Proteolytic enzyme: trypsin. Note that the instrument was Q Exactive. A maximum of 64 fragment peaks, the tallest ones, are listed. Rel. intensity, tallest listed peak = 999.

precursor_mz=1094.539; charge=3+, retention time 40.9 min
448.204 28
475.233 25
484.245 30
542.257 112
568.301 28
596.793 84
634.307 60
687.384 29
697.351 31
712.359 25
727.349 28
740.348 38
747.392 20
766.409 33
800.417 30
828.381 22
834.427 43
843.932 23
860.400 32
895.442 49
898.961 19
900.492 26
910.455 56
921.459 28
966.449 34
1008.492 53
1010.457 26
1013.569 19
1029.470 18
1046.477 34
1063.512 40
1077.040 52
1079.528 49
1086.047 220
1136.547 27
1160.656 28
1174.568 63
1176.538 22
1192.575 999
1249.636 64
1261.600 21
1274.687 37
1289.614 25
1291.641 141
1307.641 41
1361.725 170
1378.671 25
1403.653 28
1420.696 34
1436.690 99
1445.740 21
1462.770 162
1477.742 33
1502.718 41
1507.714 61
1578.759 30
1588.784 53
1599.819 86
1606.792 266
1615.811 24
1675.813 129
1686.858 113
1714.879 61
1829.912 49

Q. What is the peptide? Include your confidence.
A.
* AVPDTLDPTPEILDEPASEVPSSSSISVDADK (near certain)

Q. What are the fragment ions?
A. y12 1192.575 | b15 1606.792 | y13 1291.641 | y17 1675.813 | y12++ 596.793 | b12 1249.636 | y12-H2O 1174.568 | y15 1507.714 | y6 634.307 | b9 910.455 | b15-H2O 1588.784 | y10 1008.492 | y8 834.427 | y14 1420.696 | b14 1477.742 | y16 1578.759 | b5 484.245 | y14-NH3 1403.653 | int. PEILD 568.301 | y4 448.204 | y9 921.459 | b11 1136.547 | b7 712.359 | y7 747.392

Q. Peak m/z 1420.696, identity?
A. Peak m/z 1420.696 -> y14: the last 14 residues (EVPSSSSISVDADK), charge 1+.